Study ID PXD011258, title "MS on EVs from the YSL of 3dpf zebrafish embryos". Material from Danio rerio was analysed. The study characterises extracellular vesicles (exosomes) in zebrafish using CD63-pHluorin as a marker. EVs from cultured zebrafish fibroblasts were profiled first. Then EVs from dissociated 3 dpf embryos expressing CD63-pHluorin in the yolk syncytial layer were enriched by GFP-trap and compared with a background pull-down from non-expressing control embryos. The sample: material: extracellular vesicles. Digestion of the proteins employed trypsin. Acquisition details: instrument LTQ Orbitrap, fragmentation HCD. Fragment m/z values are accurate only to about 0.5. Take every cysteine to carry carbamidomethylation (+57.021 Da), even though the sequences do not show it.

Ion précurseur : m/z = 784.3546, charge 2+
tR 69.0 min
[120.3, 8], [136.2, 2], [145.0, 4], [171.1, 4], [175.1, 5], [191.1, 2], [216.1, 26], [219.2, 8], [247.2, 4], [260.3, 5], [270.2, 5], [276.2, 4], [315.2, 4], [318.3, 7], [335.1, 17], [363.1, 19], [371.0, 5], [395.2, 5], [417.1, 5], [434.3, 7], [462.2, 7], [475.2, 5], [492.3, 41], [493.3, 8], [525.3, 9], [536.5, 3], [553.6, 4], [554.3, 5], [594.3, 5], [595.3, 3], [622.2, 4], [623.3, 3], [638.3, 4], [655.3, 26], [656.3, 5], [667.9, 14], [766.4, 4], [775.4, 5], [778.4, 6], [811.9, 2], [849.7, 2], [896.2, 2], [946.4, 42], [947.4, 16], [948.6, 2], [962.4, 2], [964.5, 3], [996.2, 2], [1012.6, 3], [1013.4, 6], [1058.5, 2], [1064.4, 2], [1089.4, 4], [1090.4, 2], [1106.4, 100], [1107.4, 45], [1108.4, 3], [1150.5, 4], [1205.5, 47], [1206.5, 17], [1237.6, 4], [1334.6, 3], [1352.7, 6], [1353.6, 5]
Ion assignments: 175.1 is y1; 395.2 is y3; 492.3 is y4; 655.3 is y5; 946.4 is y7; 1106.4 is y8; 1205.5 is y9; 1352.7 is y10; 145.0 is b2; 216.1 is b3; 363.1 is b4; 462.2 is b5; 622.2 is b6; 475.2 is y4-NH3; 638.3 is y5-NH3; 1089.4 is y8-NH3; 1334.6 is y10-H2O; 1058.5 is b9-H2O; 335.1 is a4; 434.3 is a5; 775.4 is p-H2O^2+; 120.3 is immonium F; 493.3 is y4 isotope; 656.3 is y5 isotope; 947.4 is y7 isotope; 1090.4 is y8-NH3 isotope; 1107.4 is y8 isotope; 1206.5 is y9 isotope; 1353.6 is y10 isotope
Potential peptides:
1) SGAFVCYQYPGYR, probability 99%
Modifications: only the fixed ones; Molecular formula: C72H98N18O20S; Mass error: +1.3 ppm; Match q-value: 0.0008; Source protein: Crystallin, beta A1b (cryba1b, Q6DGY4); Species: Danio rerio; Peptide ends: one end was not made by the enzyme; Order not shown by the fragments: S1-G2, Y7-Q8, G11-Y12